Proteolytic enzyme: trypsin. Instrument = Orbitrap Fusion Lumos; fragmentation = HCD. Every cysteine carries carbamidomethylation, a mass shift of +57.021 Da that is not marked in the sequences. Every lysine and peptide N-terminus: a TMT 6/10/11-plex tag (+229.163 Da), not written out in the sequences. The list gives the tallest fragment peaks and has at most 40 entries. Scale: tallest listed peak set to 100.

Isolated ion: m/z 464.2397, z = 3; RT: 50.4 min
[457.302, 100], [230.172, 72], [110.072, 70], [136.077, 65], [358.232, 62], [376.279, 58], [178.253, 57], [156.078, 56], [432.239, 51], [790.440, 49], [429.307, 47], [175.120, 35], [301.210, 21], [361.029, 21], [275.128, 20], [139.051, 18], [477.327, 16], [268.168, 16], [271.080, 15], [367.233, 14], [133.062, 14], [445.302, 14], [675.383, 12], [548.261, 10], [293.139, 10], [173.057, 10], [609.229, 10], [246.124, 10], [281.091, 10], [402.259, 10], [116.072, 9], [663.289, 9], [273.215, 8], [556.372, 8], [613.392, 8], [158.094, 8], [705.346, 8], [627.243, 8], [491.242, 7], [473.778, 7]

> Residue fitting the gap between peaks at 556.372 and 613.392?
Subtraction gives 57.020, which matches the residue mass of glycine (G) (57.021).

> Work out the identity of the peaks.
y1 +H = 156.078; y2 +H = 293.139; y4 +PT = 491.242; y4++ = 246.124; y5 +G = 548.261; y6 +D = 663.289; b1 +A = 301.210; b2 +G = 358.232; b3 +V = 457.302; b4 +V = 556.372; b5 +G = 613.392; y2-H2O = 275.128; a1 = 273.215; a3 = 429.307; int(GD) = 173.057; imm H = 110.072; cleaved tag = 230.172

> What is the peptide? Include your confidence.
AGVVGDDGPTHH
Probability: 0.99
Alternative assignments: n/a